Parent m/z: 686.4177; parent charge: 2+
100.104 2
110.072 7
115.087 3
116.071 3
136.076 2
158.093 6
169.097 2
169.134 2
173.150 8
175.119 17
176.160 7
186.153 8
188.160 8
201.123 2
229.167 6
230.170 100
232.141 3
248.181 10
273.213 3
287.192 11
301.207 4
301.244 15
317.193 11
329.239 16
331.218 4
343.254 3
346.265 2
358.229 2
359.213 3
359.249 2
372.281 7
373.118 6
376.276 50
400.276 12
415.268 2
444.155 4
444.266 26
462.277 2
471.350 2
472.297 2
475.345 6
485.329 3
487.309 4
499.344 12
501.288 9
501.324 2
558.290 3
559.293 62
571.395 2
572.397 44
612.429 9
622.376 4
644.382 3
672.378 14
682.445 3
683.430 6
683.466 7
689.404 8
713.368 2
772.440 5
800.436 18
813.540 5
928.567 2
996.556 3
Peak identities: 376.276 y1 +K[TMT6plex], 475.345 y2 +V, 572.397 y3 +P, 813.540 y5 +LQ, 928.567 y6 +D, 329.239 b1 +[TMT6plex]-V, 444.266 b2 +D, 559.293 b3 +D, 672.378 b4 +L, 800.436 b5 +Q, 996.556 b7 +PV, 359.249 y1-NH3, 682.445 y4-H2O, 683.430 y4-NH3, 301.244 a1, 644.382 a4, 772.440 a5, 230.170 intact tag
Rank 1: [TMT6plex]-VDDLQPVK[TMT6plex] [very high, 99%]
PTMs: a TMT 6/10/11-plex tag on the N-terminus and a TMT 6/10/11-plex tag on K8
Formula: C56[13C]8H108N12[15N]2O18
Calculated mass: 1370.8175 Da
Mass error: +2.4 ppm
Matched intensity: 61%
Backbone bonds with an ion: 7 of 7
Protein: Glutamine amidotransferase type-2 domain-containing protein (EMIHUDRAFT_455983, R1DCP0)
Precursor neutral mass: 1370.821 Da
Residues the ladder does not order: none

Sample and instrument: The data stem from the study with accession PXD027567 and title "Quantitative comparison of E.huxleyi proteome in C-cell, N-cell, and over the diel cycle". Species sampled: Emiliania huxleyi. The digesting enzyme was trypsin. Spectra were recorded on Q Exactive HF using HCD fragmentation.